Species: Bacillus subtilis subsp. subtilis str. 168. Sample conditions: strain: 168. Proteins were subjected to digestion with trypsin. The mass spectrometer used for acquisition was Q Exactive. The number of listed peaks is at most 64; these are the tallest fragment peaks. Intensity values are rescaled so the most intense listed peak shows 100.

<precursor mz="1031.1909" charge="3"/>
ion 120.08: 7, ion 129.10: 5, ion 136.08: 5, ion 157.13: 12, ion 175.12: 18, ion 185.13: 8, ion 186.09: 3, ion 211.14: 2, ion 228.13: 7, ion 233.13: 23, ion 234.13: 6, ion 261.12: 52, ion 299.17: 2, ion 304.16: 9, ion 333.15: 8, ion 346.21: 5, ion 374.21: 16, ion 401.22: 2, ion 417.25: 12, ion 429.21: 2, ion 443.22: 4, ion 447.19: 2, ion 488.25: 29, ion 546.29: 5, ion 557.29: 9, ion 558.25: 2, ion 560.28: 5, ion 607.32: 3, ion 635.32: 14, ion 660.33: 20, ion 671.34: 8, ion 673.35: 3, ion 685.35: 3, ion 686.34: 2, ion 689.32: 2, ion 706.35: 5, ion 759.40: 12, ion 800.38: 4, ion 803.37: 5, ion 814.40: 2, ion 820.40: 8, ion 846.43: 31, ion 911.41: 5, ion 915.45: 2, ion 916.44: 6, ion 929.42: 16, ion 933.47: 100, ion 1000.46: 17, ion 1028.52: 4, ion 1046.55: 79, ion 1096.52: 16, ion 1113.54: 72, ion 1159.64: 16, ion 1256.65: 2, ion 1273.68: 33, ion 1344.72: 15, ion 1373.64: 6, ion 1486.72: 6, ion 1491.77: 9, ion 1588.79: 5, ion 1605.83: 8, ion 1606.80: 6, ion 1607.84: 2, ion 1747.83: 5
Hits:
- AIEENKEDAIPYINFANLLSSVNELER, 99%
Mods: none; Molecular formula: C136H215N35O47; Error: -0.0 ppm; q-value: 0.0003; Measured neutral mass: 3090.551 Da; Order taken from the database: A1-I2, N5-K6, P11-Y12
Interpreted peaks: 933.47 y8, 1046.55 y9, 1113.54 b10, 261.12 PY internal, 1273.68 y11, 846.43 y7, 488.25 PYIN internal, 233.13 PY-CO internal, 660.33 y5, 175.12 y1, 1000.46 b9, 374.21 IPY internal, 1159.64 y10, 929.42 b8, 1096.52 b10-NH3, 1344.72 y12, 635.32 PYINF internal, 417.25 y3, 157.13 a2, 759.40 y6, 304.16 y2, 1491.77 y13, 333.15 NFA internal, 185.13 b2, 1605.83 y14, 228.13 IN internal, 120.08 immonium F, 916.44 y8-NH3, 1373.64 b12, 1588.79 y14-NH3, 546.29 y4, 706.35 PYINFA internal, 136.08 immonium Y, 911.41 b8-H2O, 443.22 b4, 186.09 AN internal, 685.35 b6, 1256.65 y11-NH3, 915.45 y8-H2O, 299.17 ANL internal, 814.40 b7, 211.14 IP internal